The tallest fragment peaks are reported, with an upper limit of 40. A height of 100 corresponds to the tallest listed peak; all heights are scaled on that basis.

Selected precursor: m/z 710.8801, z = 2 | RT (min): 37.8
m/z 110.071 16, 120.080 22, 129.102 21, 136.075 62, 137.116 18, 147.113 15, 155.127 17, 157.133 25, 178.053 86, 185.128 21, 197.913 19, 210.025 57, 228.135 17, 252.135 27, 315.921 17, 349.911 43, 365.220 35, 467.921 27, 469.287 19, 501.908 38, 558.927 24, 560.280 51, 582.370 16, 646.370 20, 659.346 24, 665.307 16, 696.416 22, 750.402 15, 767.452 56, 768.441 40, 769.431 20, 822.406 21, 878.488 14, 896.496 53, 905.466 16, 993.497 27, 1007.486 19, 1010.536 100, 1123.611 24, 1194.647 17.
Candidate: EPALNEANLSNLK[+8.0142]
P(correct): 99%
Theoretical neutral mass: 1419.7449 Da
Matched intensity: 30%
Bond coverage: 9 of 12
Protein: Proteasome activator complex subunit 1 (PSME1, Q06323)
Protein positions: 46-58
Observed mass: 1419.746 Da
Residues the ladder does not order: E1-P2, S10-L12
Matched peaks:
m/z 110.071 16 [unknown], 120.080 22 [unknown], 129.102 21 [unknown], 136.075 62 [unknown], 137.116 18 [y1-H2O+], 147.113 15 [unknown], 155.127 17 [y1+], 157.133 25 [unknown], 178.053 86 [unknown], 185.128 21 [unknown], 197.913 19 [unknown], 210.025 57 [unknown], 228.135 17 [unknown], 252.135 27 [unknown], 315.921 17 [unknown], 349.911 43 [unknown], 365.220 35 [unknown], 467.921 27 [unknown], 469.287 19 [y4+], 501.908 38 [unknown], 558.927 24 [unknown], 560.280 51 [unknown], 582.370 16 [y5+], 646.370 20 [unknown], 659.346 24 [unknown], 665.307 16 [unknown], 696.416 22 [y6+], 750.402 15 [unknown], 767.452 56 [y7+], 768.441 40 [unknown], 769.431 20 [unknown], 822.406 21 [unknown], 878.488 14 [y8-H2O+], 896.496 53 [y8+], 905.466 16 [unknown], 993.497 27 [unknown], 1007.486 19 [unknown], 1010.536 100 [y9+], 1123.611 24 [y10+], 1194.647 17 [y11+].

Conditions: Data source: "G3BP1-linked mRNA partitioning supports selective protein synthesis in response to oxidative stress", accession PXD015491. This sample is of Homo sapiens origin. The study asks how the stress granule nucleator G3BP1 partitions mRNAs and proteins under arsenite-induced oxidative stress in prostate cancer PC-3 cells. For proteomics, APEX proximity labelling compared heavy SILAC cells expressing APEX-G3BP1 with light SILAC cells expressing empty APEX vector, with or without arsenite. Biotinylated proteins were pulled down with streptavidin and the light and heavy samples were mixed per run. Sample details: strain: PC-3; material: cells; extract: streptavidin pull-down of APEX-biotinylated proteins; silac mix: light empty-vector APEX control and heavy APEX-G3BP1. The proteins were cleaved with trypsin. MS/MS on Orbitrap Fusion Lumos, fragmentation by HCD.